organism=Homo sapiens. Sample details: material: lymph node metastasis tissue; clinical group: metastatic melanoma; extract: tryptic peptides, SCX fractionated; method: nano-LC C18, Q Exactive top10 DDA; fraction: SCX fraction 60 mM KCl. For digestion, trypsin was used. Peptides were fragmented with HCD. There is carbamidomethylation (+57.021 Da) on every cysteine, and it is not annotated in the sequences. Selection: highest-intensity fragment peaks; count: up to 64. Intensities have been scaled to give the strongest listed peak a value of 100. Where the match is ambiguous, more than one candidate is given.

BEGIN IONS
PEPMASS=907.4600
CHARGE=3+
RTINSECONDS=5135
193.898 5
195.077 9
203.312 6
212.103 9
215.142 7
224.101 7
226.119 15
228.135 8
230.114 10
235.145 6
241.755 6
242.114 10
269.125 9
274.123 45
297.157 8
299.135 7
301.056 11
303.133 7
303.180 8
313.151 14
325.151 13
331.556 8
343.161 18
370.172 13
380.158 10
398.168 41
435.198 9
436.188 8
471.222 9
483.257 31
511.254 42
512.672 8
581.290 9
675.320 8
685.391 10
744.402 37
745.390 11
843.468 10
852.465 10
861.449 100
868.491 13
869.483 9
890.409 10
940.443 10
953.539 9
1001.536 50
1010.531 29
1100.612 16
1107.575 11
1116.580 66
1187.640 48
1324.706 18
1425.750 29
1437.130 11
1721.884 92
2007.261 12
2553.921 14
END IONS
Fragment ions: 303.180 [y2], 744.402 [y6], 843.468 [y7], 1001.536 [y9], 1100.612 [y10], 1187.640 [y11], 1324.706 [y12], 1425.750 [y13], 1721.884 [y16], 861.449 [y16²⁺], 1010.531 [y19²⁺], 1116.580 [y21²⁺], 1107.575 [y21-H2O²⁺], 242.114 [b3-H2O], 343.161 [b4-H2O], 471.222 [b5-H2O], 212.103 [int. TQ-H2O], 226.119 [int. QP], 230.114 [int. TQ], 297.157 [int. PQA], 398.168 [int. QPN(+0.98)G], 511.254 [int. PN(+0.98)GQI]
Suggested sequence: TGTTQPN(+0.98)GQIPQATHSVSAVLQEAQR (90%)
Molecular formula: C113H186N36O42
Matched intensity: 64%
Bond coverage: 11 of 25
Protein: Amyloid beta A4 precursor protein-binding family B member 1-interacting protein (APBB1IP, Q7Z5R6)
Residues: 460-485
Species: Homo sapiens
Measured neutral mass: 2719.358 Da